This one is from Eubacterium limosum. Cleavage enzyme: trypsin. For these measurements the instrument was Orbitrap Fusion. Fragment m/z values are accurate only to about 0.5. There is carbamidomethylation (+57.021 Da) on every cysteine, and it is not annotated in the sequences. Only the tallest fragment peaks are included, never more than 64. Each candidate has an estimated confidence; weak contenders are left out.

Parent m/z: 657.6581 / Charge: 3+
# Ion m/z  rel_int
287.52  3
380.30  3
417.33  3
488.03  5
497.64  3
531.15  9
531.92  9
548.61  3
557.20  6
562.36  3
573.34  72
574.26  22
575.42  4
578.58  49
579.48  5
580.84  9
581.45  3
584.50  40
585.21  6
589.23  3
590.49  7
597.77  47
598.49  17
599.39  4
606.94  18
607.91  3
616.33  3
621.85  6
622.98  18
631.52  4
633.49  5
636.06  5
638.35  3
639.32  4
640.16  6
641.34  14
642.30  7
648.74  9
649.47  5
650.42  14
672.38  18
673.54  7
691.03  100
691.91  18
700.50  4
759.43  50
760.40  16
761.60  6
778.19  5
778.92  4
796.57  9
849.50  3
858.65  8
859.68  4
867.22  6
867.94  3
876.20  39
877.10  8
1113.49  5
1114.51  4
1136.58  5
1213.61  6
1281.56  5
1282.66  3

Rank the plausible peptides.
GYPVDTSEYTVSVPLDTK [0.99]

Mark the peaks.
{"573.34": "y5", "672.38": "y6 +V", "759.43": "y7 +S", "380.30": "y7^2", "876.20": "y16^2", "417.33": "b4", "849.50": "b8", "1113.49": "b10 +YT", "606.94": "b11^2 +V", "650.42": "b12^2 +S", "597.77": "b11-H2O^2", "1281.56": "b12-H2O", "641.34": "b12-H2O^2", "691.03": "b13-H2O^2", "574.26": "y5 M+1", "673.54": "y6 M+1", "760.40": "y7 M+1", "1114.51": "b10 M+1", "1282.66": "b12-H2O M+1"}